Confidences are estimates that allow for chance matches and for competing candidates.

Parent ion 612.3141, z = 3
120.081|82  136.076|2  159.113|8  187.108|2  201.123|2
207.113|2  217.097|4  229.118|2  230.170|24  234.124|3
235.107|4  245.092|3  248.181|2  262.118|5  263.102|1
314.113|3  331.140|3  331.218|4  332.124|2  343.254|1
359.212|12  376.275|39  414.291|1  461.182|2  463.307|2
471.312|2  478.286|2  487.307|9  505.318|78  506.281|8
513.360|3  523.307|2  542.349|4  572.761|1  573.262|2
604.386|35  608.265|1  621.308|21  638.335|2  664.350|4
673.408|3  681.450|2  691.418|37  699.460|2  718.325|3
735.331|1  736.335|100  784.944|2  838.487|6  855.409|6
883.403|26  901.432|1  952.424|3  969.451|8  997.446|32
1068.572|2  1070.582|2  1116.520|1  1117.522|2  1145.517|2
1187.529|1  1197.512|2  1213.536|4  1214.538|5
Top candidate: (+229.16)-EFDDFNFSVEK(+229.16), 0.99
Modifications: a TMT 6/10/11-plex tag on the N-terminus and a TMT 6/10/11-plex tag on K11
Elemental formula: C79[13C]8H125N15[15N]2O26
Monoisotopic mass: 1833.9191 Da
Precursor mass error: +0.8 ppm
Explained intensity: 90%
Cleavages seen: 10 of 10
Observed mass: 1833.920 Da
Fragment matches: 120.081 imm F, 159.113 int SV-CO, 187.108 int SV, 201.123 int VE-CO, 207.113 int FS-CO, 217.097 int FS-H2O, 229.118 int VE, 230.170 whole tag, 234.124 int FN-CO, 235.107 int FS, 262.118 int FN, 263.102 int FD, 331.218 a1, 359.212 b1, 376.275 y1, 478.286 a2, 487.307 y2-H2O, 505.318 y2, 506.281 b2, 604.386 y3, 621.308 b3, 673.408 y4-H2O, 691.418 y4, 718.325 b4-H2O, 736.335 b4, 838.487 y5, 855.409 a5, 883.403 b5, 969.451 a6, 997.446 b6, 1213.536 b8-H2O, 1214.538 b8-H2O iso1

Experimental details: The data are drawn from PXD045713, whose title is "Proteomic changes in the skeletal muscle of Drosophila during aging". Source organism: Drosophila melanogaster. Sample conditions: run type: fraction series; strain: w1118; material: thorax (skeletal muscle), male; mixed conditions: age 1 week and 8 weeks; fraction: 12. Digested with trypsin. Peptides were fragmented with HCD and the spectra were recorded on Orbitrap Fusion.